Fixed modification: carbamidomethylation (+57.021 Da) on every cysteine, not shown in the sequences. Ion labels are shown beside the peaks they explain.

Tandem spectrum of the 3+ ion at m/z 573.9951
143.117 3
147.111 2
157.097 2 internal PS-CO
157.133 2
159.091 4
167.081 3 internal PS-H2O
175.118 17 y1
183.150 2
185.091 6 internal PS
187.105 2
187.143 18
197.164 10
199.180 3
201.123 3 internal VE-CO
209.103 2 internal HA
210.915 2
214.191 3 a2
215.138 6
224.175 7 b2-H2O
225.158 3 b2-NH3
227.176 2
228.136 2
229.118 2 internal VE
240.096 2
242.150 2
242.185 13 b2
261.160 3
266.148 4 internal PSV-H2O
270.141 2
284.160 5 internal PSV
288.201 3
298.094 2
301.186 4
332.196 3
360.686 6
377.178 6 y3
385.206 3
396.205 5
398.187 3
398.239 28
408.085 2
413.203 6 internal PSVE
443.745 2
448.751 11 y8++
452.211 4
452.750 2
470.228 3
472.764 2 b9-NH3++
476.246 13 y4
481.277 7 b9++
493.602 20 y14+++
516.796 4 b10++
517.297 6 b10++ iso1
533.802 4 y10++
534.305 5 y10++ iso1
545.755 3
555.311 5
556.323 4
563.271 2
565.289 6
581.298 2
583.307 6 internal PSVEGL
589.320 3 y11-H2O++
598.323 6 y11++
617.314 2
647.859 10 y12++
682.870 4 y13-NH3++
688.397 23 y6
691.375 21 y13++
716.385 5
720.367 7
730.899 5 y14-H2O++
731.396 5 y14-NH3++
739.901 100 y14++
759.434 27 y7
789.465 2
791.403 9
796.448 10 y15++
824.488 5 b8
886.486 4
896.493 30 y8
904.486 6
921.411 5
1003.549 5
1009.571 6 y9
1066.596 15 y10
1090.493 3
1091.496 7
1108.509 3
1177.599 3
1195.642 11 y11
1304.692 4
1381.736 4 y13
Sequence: KLPSVEGLHAIVVSDR
Certainty: near certain
Calculated mass: 1718.9679 Da
Mass error: -2.6 ppm
Explained intensity: 67%
Bonds covered: 13 of 15
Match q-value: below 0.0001
From protein: Ragulator complex protein LAMTOR3 (LAMTOR3, Q9UHA4)
Taxon: Homo sapiens
Precursor neutral mass: 1718.963 Da

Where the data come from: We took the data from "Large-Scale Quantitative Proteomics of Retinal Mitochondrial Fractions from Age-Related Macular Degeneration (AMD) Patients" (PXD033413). The sample comes from Homo sapiens. Sample conditions: material: retinal pigment epithelium, organelle-enriched fraction; clinical group: no AMD (Minnesota Grading System stage 1). Peptides were generated by digestion with trypsin. Data acquired on Orbitrap Fusion Lumos.